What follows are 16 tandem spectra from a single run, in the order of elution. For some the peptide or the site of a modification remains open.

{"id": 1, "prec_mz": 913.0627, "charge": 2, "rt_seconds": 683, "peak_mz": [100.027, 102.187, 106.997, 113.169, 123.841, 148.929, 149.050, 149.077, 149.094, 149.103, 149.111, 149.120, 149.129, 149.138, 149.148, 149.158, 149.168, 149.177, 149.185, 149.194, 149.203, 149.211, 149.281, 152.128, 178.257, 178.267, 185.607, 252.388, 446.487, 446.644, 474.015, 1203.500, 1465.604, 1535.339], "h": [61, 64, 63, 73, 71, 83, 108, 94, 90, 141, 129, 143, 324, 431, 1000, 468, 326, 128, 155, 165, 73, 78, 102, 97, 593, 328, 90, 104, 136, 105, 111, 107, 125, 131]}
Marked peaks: none made
Candidate sequences: unidentified

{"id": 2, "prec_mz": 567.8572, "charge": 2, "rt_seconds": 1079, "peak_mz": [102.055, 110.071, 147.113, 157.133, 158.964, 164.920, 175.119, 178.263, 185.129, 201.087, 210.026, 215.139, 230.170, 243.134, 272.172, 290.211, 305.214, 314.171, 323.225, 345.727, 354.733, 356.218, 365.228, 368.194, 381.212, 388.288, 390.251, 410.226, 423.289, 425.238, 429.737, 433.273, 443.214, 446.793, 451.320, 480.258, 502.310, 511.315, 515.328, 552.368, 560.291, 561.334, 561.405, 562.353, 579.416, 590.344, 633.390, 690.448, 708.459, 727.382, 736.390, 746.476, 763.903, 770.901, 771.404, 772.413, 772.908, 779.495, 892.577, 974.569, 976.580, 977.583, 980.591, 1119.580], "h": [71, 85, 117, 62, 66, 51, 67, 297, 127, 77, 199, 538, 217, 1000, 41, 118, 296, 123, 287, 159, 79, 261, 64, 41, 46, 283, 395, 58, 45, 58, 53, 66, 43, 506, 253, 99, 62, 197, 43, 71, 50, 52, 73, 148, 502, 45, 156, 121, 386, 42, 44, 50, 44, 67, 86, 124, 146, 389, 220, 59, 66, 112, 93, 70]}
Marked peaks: y1 at 451.320, y4 at 708.459, y4^2 at 354.733, b2 at 201.087, b3 at 314.171, y4-H2O at 690.448, y4-H2O^2 at 345.727, intact tag at 305.214
Candidate sequences:
- [+42.0106]-GTLLSVAK[+304.2071] (outside chance)

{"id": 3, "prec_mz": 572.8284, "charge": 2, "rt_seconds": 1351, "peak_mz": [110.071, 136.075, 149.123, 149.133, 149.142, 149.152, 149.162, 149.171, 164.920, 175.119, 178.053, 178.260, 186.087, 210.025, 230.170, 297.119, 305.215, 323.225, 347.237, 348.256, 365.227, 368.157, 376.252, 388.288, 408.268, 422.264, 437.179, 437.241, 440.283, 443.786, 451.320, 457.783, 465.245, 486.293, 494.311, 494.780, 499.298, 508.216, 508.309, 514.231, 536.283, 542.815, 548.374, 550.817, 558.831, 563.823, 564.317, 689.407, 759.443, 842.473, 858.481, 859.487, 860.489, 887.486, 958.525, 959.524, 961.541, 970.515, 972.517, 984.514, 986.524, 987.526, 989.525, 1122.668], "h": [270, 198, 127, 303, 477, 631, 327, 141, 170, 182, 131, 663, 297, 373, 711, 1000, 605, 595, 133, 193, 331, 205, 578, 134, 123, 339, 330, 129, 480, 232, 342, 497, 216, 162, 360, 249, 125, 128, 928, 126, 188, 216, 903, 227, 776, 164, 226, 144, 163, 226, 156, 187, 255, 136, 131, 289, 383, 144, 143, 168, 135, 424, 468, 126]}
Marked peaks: none made
Candidate sequences: unidentified

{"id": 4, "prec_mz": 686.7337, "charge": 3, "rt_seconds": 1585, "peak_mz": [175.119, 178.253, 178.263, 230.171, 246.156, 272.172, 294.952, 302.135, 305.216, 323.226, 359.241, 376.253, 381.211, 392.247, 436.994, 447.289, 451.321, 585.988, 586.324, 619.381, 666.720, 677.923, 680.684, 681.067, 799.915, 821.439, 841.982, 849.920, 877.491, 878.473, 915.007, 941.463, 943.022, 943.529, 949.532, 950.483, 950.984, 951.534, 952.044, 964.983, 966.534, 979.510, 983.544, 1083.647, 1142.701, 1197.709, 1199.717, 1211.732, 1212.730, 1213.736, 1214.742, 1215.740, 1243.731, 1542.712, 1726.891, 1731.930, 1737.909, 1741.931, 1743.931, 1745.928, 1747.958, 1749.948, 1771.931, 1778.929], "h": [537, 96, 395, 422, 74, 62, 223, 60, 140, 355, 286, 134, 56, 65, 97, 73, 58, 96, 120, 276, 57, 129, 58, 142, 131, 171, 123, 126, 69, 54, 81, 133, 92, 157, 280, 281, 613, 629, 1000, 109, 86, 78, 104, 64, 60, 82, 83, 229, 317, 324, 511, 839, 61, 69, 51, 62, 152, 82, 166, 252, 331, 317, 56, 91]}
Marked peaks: none made
Candidate sequences: no confident match

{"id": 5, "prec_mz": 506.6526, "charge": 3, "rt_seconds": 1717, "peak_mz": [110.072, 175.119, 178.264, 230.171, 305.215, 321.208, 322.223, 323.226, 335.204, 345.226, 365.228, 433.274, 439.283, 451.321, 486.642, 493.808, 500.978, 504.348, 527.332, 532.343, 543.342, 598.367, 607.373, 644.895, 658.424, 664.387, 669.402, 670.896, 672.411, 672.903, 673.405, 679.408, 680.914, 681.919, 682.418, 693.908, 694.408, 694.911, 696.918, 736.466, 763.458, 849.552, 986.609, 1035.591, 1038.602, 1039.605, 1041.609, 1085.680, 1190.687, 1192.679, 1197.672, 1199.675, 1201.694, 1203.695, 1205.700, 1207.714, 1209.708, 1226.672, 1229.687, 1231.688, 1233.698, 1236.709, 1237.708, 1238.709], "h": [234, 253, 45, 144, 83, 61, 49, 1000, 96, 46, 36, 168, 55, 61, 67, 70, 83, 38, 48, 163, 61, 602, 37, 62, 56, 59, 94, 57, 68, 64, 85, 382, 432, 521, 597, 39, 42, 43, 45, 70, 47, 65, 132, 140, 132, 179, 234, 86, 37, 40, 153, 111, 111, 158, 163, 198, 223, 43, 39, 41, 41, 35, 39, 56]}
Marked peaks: y1 at 451.321, y3 at 736.466, y4 at 849.552, y5 at 986.609, y5^2 at 493.808, b3 at 532.343, b4 at 669.402, b4^2 at 335.204, a3 at 504.348, parent-NH3^3 at 500.978, immonium H at 110.072, intact tag at 305.215
Candidate sequences:
- [+304.2071]-GGLHLERK[+304.2071] (uncertain)

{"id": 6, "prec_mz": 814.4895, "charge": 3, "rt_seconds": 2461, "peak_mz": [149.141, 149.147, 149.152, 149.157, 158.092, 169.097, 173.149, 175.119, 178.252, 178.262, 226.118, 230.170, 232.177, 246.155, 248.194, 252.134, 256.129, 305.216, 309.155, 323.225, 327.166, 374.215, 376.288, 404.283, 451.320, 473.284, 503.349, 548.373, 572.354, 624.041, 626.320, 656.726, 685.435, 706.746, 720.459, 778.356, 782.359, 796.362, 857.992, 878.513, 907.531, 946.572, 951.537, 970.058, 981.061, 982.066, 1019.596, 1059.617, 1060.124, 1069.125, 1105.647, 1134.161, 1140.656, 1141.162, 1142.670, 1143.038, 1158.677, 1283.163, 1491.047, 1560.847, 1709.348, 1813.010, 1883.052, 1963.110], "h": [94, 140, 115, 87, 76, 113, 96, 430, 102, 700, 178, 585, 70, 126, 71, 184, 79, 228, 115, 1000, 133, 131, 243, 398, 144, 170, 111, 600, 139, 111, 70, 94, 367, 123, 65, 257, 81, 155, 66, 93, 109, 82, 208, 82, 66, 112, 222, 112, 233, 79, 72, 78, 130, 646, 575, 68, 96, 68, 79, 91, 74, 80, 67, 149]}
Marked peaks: none made
Candidate sequences: no peptide assigned

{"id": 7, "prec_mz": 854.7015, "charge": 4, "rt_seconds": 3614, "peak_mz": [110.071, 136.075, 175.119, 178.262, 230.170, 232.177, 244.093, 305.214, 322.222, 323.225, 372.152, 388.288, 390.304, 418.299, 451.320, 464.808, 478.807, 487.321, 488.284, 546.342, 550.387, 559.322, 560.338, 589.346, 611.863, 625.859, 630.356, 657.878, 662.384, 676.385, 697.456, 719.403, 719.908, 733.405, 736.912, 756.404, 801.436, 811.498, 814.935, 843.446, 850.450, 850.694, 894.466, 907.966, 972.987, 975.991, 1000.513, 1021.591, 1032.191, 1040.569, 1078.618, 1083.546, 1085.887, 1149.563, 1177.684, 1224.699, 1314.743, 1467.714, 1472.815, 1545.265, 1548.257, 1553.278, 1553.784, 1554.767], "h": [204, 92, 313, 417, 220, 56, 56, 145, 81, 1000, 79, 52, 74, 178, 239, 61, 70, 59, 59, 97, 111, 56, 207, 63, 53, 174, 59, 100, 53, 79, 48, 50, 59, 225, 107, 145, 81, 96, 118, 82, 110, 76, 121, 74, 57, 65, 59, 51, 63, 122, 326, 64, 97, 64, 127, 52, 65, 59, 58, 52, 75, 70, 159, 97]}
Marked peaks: none made
Candidate sequences: unidentified

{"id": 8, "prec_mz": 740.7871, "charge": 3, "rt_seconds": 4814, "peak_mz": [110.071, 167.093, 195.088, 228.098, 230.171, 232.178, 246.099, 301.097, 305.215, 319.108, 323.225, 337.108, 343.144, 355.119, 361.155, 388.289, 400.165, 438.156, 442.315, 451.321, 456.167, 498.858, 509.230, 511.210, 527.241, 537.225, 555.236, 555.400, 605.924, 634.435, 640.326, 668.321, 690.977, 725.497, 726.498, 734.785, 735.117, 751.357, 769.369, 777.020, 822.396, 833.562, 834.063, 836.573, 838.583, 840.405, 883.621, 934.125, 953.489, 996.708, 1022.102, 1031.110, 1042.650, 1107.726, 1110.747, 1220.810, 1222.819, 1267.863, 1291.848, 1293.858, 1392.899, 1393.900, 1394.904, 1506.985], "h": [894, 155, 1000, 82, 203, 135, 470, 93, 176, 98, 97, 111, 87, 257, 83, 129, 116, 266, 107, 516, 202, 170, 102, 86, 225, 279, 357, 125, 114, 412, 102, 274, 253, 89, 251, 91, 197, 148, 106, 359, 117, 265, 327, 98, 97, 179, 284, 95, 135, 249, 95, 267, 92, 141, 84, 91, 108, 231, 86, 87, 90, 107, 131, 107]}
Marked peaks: y1 at 451.321, y5^2 at 605.924, y7^2 at 726.498, y8^2 at 777.020, b3 at 668.321, b4 at 769.369, b4-H2O at 751.357, a3 at 640.326, parent-H2O^3 at 734.785, parent-NH3^3 at 735.117, intact tag at 305.215
Candidate sequences:
- [+304.2071]-M[+15.9949]SETLQLIK[+304.2071]TK[+304.2071] (outside chance)

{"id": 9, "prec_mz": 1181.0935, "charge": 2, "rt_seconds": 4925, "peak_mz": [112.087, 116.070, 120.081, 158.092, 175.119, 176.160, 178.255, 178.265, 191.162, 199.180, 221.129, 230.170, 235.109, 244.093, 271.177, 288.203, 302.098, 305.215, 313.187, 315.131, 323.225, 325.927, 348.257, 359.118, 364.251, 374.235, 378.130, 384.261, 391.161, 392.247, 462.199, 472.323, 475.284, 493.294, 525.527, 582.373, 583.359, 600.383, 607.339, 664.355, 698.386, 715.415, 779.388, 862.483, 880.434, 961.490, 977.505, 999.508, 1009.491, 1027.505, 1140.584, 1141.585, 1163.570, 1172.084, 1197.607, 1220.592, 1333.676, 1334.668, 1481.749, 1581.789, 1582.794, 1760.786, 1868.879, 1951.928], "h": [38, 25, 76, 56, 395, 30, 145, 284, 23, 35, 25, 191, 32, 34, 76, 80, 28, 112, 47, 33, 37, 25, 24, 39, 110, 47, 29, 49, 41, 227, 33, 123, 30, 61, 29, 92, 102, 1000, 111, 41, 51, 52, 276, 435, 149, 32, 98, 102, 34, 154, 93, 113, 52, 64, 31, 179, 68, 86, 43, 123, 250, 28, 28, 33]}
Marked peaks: none made
Candidate sequences: no reliable match
Seems to contain ions of: [+304.2071]-STNGDTFLGGEDFDQALLR, charge 2, m/z 1180.58; its peaks: y1 at 175.119, y2 at 288.203, y4 at 472.323, b2 at 493.294, y5 at 600.383, b3 at 607.339, b4 at 664.355, y6 at 715.415, b5 at 779.388, y7 at 862.483, b6 at 880.434, y8 at 977.505, b7 at 1027.505, b8 at 1140.584, y10 at 1163.570, b9 at 1197.607, y11 at 1220.592, y12 at 1333.676, y14 at 1581.789, b14 at 1760.786

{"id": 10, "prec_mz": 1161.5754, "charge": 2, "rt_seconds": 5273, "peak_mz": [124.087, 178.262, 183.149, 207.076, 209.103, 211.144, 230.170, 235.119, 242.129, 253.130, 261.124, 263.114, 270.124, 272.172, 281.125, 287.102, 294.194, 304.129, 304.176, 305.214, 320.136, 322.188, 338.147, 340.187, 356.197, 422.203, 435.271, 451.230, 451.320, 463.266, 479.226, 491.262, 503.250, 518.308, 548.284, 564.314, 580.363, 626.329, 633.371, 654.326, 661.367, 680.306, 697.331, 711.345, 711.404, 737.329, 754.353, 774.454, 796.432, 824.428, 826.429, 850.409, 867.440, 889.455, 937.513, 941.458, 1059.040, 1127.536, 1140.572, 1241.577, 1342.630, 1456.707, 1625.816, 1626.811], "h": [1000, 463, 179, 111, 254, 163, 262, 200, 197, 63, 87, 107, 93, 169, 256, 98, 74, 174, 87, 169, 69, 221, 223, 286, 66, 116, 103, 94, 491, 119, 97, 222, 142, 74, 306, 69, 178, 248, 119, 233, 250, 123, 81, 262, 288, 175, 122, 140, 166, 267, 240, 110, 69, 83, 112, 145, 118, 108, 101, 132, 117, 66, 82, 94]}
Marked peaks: none made
Candidate sequences: unassigned

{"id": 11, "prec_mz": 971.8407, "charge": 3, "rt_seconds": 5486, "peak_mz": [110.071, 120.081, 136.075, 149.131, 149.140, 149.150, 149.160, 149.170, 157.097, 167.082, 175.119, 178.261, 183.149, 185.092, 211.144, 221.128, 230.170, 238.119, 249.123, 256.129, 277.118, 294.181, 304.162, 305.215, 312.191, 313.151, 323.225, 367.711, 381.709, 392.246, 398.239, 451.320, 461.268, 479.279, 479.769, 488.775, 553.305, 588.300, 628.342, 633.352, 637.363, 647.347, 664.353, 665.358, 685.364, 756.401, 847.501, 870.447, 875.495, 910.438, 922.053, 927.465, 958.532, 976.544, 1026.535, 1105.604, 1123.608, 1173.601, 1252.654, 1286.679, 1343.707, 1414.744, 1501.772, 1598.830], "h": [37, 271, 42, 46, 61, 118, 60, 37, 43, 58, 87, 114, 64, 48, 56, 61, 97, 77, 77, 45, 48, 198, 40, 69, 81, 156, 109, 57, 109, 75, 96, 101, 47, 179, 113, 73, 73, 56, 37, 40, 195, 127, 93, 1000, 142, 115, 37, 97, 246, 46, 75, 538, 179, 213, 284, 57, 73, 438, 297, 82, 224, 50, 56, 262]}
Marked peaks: none made
Candidate sequences: no confident match

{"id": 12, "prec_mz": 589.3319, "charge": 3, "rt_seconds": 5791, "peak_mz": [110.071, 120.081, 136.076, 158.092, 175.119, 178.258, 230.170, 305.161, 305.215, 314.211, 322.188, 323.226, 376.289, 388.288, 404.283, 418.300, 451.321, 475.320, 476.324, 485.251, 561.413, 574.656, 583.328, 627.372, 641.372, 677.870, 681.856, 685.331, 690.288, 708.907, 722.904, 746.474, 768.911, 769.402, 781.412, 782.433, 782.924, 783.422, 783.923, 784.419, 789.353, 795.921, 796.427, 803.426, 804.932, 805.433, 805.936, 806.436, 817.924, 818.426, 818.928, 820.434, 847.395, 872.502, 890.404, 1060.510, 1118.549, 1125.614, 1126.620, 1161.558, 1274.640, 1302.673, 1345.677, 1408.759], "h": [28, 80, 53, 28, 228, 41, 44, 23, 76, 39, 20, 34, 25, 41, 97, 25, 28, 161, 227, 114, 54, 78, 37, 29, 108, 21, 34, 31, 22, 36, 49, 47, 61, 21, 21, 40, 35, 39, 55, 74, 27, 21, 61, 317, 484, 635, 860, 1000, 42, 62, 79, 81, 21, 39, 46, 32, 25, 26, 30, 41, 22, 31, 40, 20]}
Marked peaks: y1 at 175.119, y2 at 322.188, y3 at 485.251, y12^2 at 681.856, b1 at 404.283, b10^2 at 641.372, b11^2 at 722.904, y1-NH3 at 158.092, y2-NH3 at 305.161, y12-NH3 at 1345.677, a1 at 376.289, parent-H2O^3 at 583.328, immonium H at 110.071, immonium F at 120.081, immonium Y at 136.076, intact tag at 305.215
Candidate sequences:
- [+304.2071]-VNAGALSAHRYFR (favoured)
- [+304.2071]-VANGALSAHRYFR (outside chance)
The peaks leave doubt about the order of one residue pair.

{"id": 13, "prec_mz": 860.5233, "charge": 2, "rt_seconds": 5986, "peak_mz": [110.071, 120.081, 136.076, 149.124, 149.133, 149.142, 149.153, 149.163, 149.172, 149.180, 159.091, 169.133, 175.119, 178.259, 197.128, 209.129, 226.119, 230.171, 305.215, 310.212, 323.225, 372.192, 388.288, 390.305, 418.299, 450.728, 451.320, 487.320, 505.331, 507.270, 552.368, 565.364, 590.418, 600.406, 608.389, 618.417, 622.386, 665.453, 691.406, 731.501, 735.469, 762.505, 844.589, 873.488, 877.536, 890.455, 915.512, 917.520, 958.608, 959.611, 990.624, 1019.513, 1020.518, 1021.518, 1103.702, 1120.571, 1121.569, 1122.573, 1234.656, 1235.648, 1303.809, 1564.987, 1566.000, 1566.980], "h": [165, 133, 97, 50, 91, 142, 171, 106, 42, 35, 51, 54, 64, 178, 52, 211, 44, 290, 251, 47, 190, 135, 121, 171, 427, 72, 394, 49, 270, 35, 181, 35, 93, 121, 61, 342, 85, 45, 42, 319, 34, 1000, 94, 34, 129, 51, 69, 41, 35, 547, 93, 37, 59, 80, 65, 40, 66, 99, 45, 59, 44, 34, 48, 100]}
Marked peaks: none made
Candidate sequences: not identified
Seems to contain ions of: [+304.2071]-ISIILDPLTK[+304.2071], charge 2, m/z 861.06; its peaks: y1 at 451.320, b2 at 505.331, y2 at 552.368, b3 at 618.417, y3 at 665.453, b4 at 731.501, y4 at 762.505, y5 at 877.536, b6 at 959.611, y7 at 1103.702, y9 at 1303.809

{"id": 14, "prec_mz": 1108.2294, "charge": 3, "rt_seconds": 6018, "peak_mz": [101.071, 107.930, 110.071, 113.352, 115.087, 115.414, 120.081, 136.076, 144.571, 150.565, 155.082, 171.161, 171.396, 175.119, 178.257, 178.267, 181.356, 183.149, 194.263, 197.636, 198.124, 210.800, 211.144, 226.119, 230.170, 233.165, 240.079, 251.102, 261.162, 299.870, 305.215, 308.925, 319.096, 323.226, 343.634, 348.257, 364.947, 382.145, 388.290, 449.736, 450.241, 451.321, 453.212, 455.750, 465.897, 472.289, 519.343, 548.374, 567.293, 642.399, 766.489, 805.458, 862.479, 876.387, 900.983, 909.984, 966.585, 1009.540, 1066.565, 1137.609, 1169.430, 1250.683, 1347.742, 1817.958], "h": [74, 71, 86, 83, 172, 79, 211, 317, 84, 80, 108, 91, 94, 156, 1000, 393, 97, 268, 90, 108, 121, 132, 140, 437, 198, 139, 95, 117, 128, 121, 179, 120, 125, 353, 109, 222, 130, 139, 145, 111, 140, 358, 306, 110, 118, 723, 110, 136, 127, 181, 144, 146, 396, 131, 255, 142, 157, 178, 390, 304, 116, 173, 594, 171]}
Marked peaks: none made
Candidate sequences: unidentified

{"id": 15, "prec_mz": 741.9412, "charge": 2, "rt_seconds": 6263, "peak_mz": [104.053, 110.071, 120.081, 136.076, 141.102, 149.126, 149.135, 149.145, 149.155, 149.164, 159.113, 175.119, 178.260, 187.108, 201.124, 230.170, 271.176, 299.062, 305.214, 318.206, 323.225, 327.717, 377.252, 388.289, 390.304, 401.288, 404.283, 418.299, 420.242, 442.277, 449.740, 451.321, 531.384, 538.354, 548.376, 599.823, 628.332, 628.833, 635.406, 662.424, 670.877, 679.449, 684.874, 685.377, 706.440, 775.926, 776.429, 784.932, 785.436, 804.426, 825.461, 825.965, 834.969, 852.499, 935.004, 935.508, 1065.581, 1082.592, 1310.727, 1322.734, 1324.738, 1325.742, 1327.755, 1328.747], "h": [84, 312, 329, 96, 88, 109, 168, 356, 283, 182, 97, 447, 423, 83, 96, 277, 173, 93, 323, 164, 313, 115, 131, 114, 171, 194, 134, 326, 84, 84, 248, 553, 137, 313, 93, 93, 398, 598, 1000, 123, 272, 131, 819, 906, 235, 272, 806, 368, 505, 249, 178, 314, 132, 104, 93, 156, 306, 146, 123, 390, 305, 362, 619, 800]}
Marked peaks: y1 at 451.321, y2 at 548.376, y3 at 662.424, y6 at 1065.581, b1 at 418.299, b5 at 935.508, a1 at 390.304, intact tag at 305.214
Candidate sequences:
- [+304.2071]-LSRC[+57.0215]NPK[+304.2071] (uncertain)

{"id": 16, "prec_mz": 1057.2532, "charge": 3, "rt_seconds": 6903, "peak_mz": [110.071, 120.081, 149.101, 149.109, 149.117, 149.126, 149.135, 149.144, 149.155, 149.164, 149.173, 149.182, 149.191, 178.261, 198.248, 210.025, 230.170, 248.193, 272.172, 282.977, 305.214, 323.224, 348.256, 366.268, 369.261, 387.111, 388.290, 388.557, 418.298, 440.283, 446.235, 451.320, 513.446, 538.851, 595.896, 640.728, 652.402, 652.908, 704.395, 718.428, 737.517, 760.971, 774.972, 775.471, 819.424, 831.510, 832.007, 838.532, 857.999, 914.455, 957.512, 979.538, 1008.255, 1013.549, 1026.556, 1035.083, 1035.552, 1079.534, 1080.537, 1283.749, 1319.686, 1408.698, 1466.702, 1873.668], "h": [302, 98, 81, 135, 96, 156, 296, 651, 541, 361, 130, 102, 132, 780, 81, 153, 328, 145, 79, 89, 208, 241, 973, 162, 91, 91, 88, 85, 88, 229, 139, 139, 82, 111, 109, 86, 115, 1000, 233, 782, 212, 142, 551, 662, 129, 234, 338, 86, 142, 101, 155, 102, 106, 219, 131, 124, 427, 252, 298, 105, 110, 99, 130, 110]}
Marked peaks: none made
Candidate sequences: no confident match

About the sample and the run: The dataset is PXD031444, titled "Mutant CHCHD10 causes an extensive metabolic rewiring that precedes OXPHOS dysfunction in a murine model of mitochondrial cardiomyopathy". The material is from Mus musculus. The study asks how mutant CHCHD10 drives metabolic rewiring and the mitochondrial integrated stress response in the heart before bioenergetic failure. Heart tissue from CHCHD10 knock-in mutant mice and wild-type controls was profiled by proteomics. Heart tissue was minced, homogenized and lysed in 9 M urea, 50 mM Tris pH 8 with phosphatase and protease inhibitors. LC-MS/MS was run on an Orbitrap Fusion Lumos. Conditions of this sample: material: heart. Proteins were proteolysed with trypsin. Acquisition: HCD on Orbitrap Fusion Lumos.